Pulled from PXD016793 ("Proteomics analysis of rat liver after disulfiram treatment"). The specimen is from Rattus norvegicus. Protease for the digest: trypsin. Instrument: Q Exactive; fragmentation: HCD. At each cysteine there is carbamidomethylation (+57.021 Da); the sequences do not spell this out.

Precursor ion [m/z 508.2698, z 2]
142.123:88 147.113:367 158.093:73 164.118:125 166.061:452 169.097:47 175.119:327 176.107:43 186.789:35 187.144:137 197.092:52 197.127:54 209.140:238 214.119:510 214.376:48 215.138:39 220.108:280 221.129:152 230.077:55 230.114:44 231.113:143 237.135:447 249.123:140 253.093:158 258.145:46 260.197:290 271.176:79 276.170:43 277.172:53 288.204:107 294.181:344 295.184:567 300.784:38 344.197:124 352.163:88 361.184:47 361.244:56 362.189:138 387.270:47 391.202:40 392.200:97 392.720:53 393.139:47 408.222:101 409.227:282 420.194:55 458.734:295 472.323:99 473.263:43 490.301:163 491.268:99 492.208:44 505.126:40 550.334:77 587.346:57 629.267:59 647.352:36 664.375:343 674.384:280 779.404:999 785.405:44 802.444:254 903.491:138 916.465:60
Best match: VHDNYVIR
Probability correct: 0.99
PTMs: none
Molecular formula: C45H70N14O13
Monoisotopic mass: 1014.5247 Da
Error: +0.4 ppm
Intensity explained: 34%
Bond coverage: 7 of 7
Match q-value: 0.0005
From protein: Carbamoyl-phosphate synthase [ammonia], mitochondrial (Cps1, P07756)
Position in protein: 1446-1453
Observed mass: 1014.525 Da
Specificity: one end was not made by the enzyme
Order taken from the database: none
Marked peaks:
y1	175.119
y2	288.204
y3	387.270
y4	550.334
y5	664.375
y6	779.404
y7	916.465
y7²⁺	458.734
b2	237.135
b3	352.163
b5	629.267
y1-NH3	158.093
y2-NH3	271.176
y5-NH3	647.352
a2	209.140
internal DNY	393.139
internal DNYV	492.208